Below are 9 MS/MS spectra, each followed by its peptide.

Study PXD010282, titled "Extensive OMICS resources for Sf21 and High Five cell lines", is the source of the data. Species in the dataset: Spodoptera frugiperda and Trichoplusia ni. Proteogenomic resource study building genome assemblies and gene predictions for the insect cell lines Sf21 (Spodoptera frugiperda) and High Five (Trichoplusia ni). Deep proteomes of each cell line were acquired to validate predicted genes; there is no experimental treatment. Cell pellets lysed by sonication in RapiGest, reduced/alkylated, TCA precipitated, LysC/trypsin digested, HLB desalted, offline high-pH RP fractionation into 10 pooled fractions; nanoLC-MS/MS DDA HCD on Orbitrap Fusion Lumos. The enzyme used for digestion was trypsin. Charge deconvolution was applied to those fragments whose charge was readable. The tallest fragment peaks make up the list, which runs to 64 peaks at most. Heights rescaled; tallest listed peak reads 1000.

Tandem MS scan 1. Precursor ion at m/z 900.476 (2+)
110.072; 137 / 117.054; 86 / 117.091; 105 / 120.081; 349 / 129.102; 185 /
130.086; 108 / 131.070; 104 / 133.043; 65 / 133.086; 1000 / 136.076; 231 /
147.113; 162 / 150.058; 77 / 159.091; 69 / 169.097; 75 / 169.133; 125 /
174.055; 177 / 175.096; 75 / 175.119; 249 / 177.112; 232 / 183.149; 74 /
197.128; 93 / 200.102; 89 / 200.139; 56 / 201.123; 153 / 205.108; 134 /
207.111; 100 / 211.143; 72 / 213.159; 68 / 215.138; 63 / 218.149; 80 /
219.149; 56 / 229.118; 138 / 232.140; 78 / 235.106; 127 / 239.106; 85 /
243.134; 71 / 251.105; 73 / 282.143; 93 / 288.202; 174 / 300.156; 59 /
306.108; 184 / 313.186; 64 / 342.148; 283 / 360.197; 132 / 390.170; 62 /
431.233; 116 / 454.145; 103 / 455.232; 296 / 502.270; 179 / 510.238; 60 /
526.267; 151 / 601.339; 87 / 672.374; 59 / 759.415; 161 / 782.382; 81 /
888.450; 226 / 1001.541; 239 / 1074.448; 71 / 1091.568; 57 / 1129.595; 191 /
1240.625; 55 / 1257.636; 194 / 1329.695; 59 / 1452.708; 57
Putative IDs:
* C[Carbamidomethyl]VVLAQQLESAVAAGAGR (0.99)
Ion assignments: {"175.119": "y1", "232.140": "y2", "360.197": "y4", "431.233": "y5", "502.270": "y6", "601.339": "y7", "672.374": "y8", "759.415": "y9", "888.450": "y10", "1001.541": "y11", "1129.595": "y12", "1257.636": "y13", "1240.625": "y13-NH3", "782.382": "b7-NH3", "133.043": "a1", "200.102": "int AAG", "313.186": "int LAQ"}

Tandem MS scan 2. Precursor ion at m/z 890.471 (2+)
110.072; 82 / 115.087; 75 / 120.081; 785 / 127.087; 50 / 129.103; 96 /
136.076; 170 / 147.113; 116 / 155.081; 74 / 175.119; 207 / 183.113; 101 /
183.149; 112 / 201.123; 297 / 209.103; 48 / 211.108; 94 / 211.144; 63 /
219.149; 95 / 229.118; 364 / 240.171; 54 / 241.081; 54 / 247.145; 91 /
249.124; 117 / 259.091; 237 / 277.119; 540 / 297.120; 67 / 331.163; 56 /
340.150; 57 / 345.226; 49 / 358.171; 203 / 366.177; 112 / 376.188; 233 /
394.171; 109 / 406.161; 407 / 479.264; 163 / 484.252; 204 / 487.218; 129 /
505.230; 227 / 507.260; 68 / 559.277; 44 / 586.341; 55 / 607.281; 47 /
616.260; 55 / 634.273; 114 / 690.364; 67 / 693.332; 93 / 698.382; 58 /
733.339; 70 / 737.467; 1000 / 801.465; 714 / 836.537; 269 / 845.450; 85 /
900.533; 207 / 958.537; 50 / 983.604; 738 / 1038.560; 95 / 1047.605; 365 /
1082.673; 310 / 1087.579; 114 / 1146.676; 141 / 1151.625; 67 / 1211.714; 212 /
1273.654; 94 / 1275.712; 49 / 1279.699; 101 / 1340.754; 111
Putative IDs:
* EVFEEVFVPLVM[Oxidation]GIR (0.99)
Ion assignments: {"175.119": "y1", "345.226": "y3", "801.465": "y7", "900.533": "y8", "1047.605": "y9", "1146.676": "y10", "1275.712": "y11", "229.118": "b2", "376.188": "b3", "505.230": "b4", "634.273": "b5", "733.339": "b6", "737.467": "y7-CH4SO", "836.537": "y8-CH4SO", "983.604": "y9-CH4SO", "1082.673": "y10-CH4SO", "1211.714": "y11-CH4SO", "1340.754": "y12-CH4SO", "211.108": "b2-H2O", "487.218": "b4-H2O", "616.260": "b5-H2O", "201.123": "a2", "406.161": "int FEE", "120.081": "Imm-F"}

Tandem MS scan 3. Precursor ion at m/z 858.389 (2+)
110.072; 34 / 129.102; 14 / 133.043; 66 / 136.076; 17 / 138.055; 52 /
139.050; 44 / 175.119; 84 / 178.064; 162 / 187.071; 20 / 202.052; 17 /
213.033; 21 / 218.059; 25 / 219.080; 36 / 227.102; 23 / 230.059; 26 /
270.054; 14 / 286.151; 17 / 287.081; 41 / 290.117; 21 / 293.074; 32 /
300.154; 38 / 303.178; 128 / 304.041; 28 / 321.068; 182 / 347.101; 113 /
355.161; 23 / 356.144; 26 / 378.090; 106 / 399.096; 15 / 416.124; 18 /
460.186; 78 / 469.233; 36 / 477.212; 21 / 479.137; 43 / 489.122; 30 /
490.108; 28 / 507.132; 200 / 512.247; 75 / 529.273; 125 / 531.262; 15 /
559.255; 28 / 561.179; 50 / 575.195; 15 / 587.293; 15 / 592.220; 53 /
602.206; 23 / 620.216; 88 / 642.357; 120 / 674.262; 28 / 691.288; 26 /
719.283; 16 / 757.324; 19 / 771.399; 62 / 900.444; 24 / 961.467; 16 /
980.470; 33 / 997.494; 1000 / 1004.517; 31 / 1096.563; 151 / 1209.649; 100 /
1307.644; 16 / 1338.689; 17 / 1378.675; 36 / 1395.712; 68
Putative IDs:
* C[Carbamidomethyl]C[Carbamidomethyl]GELVPEELPEQR (0.99)
Ion assignments: {"175.119": "y1", "303.178": "y2", "529.273": "y4", "642.357": "y5", "771.399": "y6", "900.444": "y7", "997.494": "y8", "1096.563": "y9", "1209.649": "y10", "1338.689": "y11", "1395.712": "y12", "321.068": "b2", "378.090": "b3", "507.132": "b4", "620.216": "b5", "719.283": "b6", "286.151": "y2-NH3", "512.247": "y4-NH3", "980.470": "y8-NH3", "1378.675": "y12-NH3", "489.122": "b4-H2O", "602.206": "b5-H2O", "133.043": "a1", "293.074": "a2", "479.137": "a4", "592.220": "a5", "691.288": "a6", "187.071": "int GE", "218.059": "int C[Carbamidomethyl]G", "227.102": "int PE", "300.154": "int GEL", "347.101": "int C[Carbamidomethyl]GE", "355.161": "int PEQ", "356.144": "int PEE", "460.186": "int C[Carbamidomethyl]GEL"}

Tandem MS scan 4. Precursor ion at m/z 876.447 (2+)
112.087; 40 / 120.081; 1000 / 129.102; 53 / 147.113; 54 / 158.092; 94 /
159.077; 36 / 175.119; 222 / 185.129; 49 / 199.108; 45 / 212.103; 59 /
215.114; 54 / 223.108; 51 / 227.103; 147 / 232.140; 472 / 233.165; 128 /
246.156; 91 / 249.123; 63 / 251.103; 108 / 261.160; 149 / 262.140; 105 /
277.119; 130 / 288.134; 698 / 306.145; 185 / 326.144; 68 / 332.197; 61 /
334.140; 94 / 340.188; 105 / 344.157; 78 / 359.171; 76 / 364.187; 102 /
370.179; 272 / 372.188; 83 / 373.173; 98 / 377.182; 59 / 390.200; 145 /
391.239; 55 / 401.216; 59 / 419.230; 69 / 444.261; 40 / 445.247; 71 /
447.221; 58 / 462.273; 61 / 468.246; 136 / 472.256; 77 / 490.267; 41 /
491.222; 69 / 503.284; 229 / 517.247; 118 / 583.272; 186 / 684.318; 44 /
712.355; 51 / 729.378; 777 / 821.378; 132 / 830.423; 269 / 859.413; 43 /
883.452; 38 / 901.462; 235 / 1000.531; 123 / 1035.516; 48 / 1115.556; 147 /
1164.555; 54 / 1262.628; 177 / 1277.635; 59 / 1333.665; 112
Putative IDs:
* GTFLAFDVATPELQDK (0.99)
Ion assignments: {"147.113": "y1", "262.140": "y2", "390.200": "y3", "503.284": "y4", "729.378": "y6", "830.423": "y7", "901.462": "y8", "1000.531": "y9", "1115.556": "y10", "1262.628": "y11", "1333.665": "y12", "159.077": "b2", "306.145": "b3", "419.230": "b4", "490.267": "b5", "129.102": "y1-H2O", "372.188": "y3-H2O", "373.173": "y3-NH3", "712.355": "y6-NH3", "883.452": "y8-H2O", "288.134": "b3-H2O", "401.216": "b4-H2O", "472.256": "b5-H2O", "462.273": "a5", "185.129": "int LA", "199.108": "int TP", "227.103": "int PE", "233.165": "int FL-CO", "249.123": "int TF", "261.160": "int FL", "332.197": "int FLA", "334.140": "int AFD", "340.188": "int PEL", "447.221": "int LAFD", "468.246": "int PELQ", "583.272": "int PELQD", "120.081": "Imm-F"}

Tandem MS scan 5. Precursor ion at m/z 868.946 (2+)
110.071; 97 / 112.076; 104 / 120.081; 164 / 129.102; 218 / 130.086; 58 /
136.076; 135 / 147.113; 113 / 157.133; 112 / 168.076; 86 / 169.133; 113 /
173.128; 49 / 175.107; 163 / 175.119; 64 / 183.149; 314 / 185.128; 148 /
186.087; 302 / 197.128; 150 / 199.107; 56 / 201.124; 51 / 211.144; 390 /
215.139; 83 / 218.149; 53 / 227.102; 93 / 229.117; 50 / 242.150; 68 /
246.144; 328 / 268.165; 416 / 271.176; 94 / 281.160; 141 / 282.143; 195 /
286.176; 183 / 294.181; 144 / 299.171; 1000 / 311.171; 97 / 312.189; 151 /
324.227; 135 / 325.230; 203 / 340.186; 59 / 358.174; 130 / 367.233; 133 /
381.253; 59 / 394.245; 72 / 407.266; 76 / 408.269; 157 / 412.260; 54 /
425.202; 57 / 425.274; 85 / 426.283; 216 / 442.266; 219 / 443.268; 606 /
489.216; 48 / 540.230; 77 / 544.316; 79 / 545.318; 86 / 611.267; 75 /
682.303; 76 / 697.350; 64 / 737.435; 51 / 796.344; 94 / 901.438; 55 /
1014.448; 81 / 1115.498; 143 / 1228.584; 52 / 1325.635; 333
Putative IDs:
* QGLLPLTFANAADYDK (0.99)
Ion assignments: {"147.113": "y1", "425.202": "y3", "540.230": "y4", "611.267": "y5", "682.303": "y6", "796.344": "y7", "1014.448": "y9", "1115.498": "y10", "1228.584": "y11", "1325.635": "y12", "186.087": "b2", "299.171": "b3", "129.102": "y1-H2O", "130.086": "y1-NH3", "168.076": "b2-H2O", "281.160": "b3-H2O", "282.143": "b3-NH3", "394.245": "b4-H2O", "271.176": "a3", "294.181": "int PLT-H2O", "312.189": "int PLT", "324.227": "int LLP", "425.274": "int LPLT", "120.081": "Imm-F", "136.076": "Imm-Y"}

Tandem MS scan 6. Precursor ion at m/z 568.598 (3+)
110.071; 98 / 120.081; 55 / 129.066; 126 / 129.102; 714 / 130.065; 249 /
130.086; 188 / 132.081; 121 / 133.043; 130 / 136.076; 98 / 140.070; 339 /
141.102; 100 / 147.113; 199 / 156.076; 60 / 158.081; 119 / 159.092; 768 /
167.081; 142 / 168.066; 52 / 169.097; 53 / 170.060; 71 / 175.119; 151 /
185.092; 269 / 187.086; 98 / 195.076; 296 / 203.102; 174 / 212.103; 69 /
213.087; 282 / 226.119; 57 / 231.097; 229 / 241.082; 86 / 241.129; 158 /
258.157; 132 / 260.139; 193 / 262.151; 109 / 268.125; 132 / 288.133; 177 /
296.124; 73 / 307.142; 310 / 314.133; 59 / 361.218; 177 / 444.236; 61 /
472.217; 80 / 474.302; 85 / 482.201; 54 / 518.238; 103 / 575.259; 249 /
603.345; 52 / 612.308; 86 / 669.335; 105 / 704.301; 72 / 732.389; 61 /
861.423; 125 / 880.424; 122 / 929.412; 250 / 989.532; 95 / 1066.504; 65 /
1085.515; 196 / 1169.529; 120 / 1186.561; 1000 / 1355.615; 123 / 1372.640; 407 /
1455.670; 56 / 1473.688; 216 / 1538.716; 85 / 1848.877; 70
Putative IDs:
* ETTWTRPQEGPNC[Carbamidomethyl]K (0.99)
Ion assignments: {"147.113": "y1", "307.142": "y2", "518.238": "y4", "575.259": "y5", "288.133": "y5^2+", "704.301": "y6", "929.412": "y8", "1085.515": "y9", "1372.640": "y11", "1473.688": "y12", "231.097": "b2", "129.102": "y1-H2O", "130.086": "y1-NH3", "1355.615": "y11-NH3", "1455.670": "y12-H2O", "213.087": "b2-H2O", "314.133": "b3-H2O", "1169.529": "b10-NH3", "203.102": "a2", "212.103": "int PN", "226.119": "int PQ", "258.157": "int TR", "444.236": "int WTR", "133.043": "Imm-C(cam)", "159.092": "Imm-W"}

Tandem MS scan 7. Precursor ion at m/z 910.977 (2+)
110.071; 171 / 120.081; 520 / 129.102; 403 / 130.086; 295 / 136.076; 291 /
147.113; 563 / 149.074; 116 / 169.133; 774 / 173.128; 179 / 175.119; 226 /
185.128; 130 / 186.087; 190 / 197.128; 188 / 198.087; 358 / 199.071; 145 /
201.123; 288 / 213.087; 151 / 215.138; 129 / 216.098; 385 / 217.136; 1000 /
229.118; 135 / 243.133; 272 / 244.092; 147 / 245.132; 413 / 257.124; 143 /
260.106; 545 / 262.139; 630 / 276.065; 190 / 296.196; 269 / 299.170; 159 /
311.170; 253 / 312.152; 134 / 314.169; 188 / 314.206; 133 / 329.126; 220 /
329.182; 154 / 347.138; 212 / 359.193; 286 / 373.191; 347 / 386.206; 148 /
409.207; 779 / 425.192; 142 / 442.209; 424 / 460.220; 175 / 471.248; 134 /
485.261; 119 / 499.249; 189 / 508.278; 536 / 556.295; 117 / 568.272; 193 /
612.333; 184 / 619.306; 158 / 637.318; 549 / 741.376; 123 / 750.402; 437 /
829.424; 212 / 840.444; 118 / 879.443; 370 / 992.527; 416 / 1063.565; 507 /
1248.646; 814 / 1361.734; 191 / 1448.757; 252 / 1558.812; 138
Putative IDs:
* IMQSLGQALEIEVFDK (0.99)
Ion assignments: {"147.113": "y1", "262.139": "y2", "409.207": "y3", "508.278": "y4", "637.318": "y5", "750.402": "y6", "879.443": "y7", "992.527": "y8", "1063.565": "y9", "1248.646": "y11", "1361.734": "y12", "1448.757": "y13", "245.132": "b2", "373.191": "b3", "460.220": "b4", "829.424": "b8", "129.102": "y1-H2O", "130.086": "y1-NH3", "619.306": "y5-H2O", "1558.812": "y14-H2O", "442.209": "b4-H2O", "217.136": "a2", "173.128": "int SL-CO", "185.128": "int AL", "186.087": "int GQ", "198.087": "int QS-H2O", "201.123": "int SL", "215.138": "int LE-CO", "216.098": "int QS", "229.118": "int EV", "243.133": "int LE", "257.124": "int GQA", "260.106": "int MQ", "299.170": "int LGQ", "311.170": "int QSL-H2O", "314.169": "int ALE", "329.126": "int MQS-H2O", "329.182": "int QSL", "347.138": "int MQS", "386.206": "int QSLG", "485.261": "int LEIE", "120.081": "Imm-F"}

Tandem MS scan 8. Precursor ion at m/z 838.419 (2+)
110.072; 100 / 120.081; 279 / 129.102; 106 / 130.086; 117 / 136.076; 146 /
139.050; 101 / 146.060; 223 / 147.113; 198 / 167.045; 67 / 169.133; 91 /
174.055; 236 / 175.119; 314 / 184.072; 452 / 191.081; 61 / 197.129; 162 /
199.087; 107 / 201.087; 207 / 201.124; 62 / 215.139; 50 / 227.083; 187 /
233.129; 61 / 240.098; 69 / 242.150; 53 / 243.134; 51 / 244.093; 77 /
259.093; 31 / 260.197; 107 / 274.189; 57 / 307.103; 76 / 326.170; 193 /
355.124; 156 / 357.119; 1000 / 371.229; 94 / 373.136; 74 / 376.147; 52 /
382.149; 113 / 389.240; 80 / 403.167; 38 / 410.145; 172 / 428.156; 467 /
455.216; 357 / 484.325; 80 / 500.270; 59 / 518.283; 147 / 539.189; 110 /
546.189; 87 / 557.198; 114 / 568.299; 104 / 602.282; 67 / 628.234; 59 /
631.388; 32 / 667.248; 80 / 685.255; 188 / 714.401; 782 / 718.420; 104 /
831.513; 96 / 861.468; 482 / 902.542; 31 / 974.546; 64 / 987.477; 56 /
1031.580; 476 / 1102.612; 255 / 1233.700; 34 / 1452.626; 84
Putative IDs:
* [Acetyl]-MEQDVEALSFPVLR (0.99)
Ion assignments: {"175.119": "y1", "484.325": "y4", "631.388": "y5", "718.420": "y6", "831.513": "y7", "902.542": "y8", "1031.580": "y9", "174.055": "b1", "546.189": "b4", "628.234": "b5-NH3", "403.167": "a3", "120.081": "Imm-F"}

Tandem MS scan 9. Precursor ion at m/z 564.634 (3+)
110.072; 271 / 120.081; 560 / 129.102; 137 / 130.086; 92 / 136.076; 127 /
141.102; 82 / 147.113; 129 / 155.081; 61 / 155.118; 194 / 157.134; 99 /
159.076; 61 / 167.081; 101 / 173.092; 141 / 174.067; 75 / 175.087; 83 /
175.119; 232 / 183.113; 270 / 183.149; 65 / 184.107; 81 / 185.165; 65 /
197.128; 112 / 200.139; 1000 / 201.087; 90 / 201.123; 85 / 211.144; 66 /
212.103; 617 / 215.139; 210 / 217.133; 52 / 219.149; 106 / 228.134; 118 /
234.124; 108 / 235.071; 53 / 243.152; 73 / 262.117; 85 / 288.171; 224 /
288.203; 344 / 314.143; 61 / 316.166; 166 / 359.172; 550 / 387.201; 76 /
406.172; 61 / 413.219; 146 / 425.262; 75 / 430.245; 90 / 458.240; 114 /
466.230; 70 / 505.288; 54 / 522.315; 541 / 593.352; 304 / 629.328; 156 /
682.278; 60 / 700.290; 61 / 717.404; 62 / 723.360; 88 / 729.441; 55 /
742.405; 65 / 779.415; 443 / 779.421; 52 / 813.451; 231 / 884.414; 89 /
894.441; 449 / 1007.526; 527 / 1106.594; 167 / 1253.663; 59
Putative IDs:
* NLPNFVLDGEAPHLR (0.99)
Ion assignments: {"175.119": "y1", "288.203": "y2", "425.262": "y3", "522.315": "y4", "593.352": "y5", "779.415": "y7", "894.441": "y8", "1007.526": "y9", "1106.594": "y10", "1253.663": "y11", "228.134": "b2", "505.288": "y4-NH3", "200.139": "a2", "173.092": "int EA-CO", "183.149": "int LP-CO", "184.107": "int PN-CO", "201.087": "int EA", "211.144": "int LP", "212.103": "int PN", "234.124": "int NF-CO", "262.117": "int NF", "359.172": "int PNF", "458.240": "int PNFV", "110.072": "Imm-H", "120.081": "Imm-F"}